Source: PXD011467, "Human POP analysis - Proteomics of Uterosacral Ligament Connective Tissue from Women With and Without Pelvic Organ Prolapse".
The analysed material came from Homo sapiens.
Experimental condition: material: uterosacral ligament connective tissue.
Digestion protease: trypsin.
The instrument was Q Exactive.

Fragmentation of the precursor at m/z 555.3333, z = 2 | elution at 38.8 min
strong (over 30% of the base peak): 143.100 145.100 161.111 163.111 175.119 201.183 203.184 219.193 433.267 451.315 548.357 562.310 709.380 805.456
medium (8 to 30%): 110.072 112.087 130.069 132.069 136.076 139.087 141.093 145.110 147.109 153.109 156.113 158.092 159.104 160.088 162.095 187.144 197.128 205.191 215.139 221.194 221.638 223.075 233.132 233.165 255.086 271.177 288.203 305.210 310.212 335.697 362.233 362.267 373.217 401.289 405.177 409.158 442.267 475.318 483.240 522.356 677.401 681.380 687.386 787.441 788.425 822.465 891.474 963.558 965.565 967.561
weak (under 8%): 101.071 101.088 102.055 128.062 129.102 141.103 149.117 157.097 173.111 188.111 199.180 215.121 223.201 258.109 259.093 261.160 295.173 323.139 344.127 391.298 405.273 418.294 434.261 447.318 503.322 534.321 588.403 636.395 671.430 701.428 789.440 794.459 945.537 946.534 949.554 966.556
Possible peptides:
* (+304.21)-GAEFLLR (0.99)
Intensity explained: 24%
Cleavages seen: 6 of 6
Protein match: Voltage-dependent calcium channel gamma-6 subunit (CACNG6, Q9BXT2)
Protein positions: 166-172
Taxon: Homo sapiens
Neutral mass: 1108.652 Da
Stretches of unproven order: none
Fragment assignments: 102.06: imm E, 112.09: imm R-17, 158.09: y1-17, 175.12: y1, 271.18: y2-17, 288.20: y2, 362.23: b1, 401.29: y3, 405.27: a2, 433.27: b2, 534.32: a3, 548.36: y4, 562.31: b3, 677.40: y5, 709.38: b4, 822.47: b5